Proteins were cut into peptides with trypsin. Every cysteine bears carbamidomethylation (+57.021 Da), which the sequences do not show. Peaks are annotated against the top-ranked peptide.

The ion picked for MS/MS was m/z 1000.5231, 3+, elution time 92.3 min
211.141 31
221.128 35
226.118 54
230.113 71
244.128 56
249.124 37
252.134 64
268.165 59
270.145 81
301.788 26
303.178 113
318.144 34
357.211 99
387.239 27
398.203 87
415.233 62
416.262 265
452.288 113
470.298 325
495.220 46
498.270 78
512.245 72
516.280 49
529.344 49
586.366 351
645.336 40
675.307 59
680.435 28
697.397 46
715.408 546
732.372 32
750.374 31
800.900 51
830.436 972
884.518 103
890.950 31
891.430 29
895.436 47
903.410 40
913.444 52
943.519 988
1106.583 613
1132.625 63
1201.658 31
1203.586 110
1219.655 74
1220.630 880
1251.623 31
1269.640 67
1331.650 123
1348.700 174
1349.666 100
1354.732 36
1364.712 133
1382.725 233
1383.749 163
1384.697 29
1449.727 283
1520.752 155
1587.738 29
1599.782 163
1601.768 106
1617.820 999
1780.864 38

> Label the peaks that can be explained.
303.178	y2 +QR
416.262	y3 +L
529.344	y4 +I
586.366	y5 +G
715.408	y6 +E
830.436	y7 +D
943.519	y8 +I
1106.583	y9 +Y
1220.630	y10 +N
1348.700	y11 +Q
1449.727	y12 +T
1520.752	y13 +A
1617.820	y14 +P
1780.864	y15 +Y
890.950	y15++
357.211	b3 +LDK
470.298	b4 +L
680.435	b6 +PL
884.518	b8 +GF
1132.625	b10 +TF
1219.655	b11 +S
1382.725	b12 +Y
697.397	y6-H2O
1203.586	y10-NH3
1331.650	y11-NH3
1599.782	y14-H2O
800.900	y14-NH3++
452.288	b4-H2O
1201.658	b11-H2O
1364.712	b12-H2O
1354.732	a12
221.128	int FT-CO
230.113	int TQ
244.128	int DK
249.124	int FT
252.134	int PAT-H2O
268.165	int PLG
270.145	int PAT
398.203	int PATQ
415.233	int PLGF
495.220	int FSYP
512.245	int PATQN
516.280	int PLGFT
675.307	int PATQNY

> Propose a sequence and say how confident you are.
LDKLPLGFTFSYPATQNYIDEGILQR (0.99)